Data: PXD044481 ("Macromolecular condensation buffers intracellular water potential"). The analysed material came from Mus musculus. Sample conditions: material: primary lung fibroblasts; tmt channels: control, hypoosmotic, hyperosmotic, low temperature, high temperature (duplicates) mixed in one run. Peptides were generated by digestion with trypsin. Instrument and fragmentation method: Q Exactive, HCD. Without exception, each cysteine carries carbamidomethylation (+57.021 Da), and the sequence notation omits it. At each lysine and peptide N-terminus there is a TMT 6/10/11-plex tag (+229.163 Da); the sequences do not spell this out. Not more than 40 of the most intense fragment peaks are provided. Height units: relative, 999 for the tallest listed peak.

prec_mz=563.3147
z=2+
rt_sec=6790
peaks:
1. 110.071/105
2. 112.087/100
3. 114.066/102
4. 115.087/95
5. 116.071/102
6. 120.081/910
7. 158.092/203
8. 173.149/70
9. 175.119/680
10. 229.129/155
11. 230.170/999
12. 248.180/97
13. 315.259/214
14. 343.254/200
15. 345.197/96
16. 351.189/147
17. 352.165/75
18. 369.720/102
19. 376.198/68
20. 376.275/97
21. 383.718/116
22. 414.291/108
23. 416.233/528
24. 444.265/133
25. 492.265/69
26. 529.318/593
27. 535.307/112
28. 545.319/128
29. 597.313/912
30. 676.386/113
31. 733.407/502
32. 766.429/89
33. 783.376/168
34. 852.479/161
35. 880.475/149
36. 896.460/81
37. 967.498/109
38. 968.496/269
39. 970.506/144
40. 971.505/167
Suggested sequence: IADFGFAR (99%)
Mods: only the fixed ones
Chemical formula: C50[13C]4H81N12[15N]O13
Calculated monoisotopic mass: 1124.6181 Da
Precursor error: -2.9 ppm
Intensity explained: 68%
Bond coverage: 7 of 7
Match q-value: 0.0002
Measured neutral mass: 1124.615 Da
Fragment ions: {"112.087": "imm(R-17)", "120.081": "imm(F)", "158.092": "y1-17", "175.119": "y1", "229.129": "y2-17", "230.170": "whole tag", "315.259": "a1", "343.254": "b1", "352.165": "internal-FGF", "376.198": "y3-17", "414.291": "b2", "529.318": "b3", "597.313": "y5", "676.386": "b4", "733.407": "b5", "783.376": "y7", "852.479": "a6", "880.475": "b6"}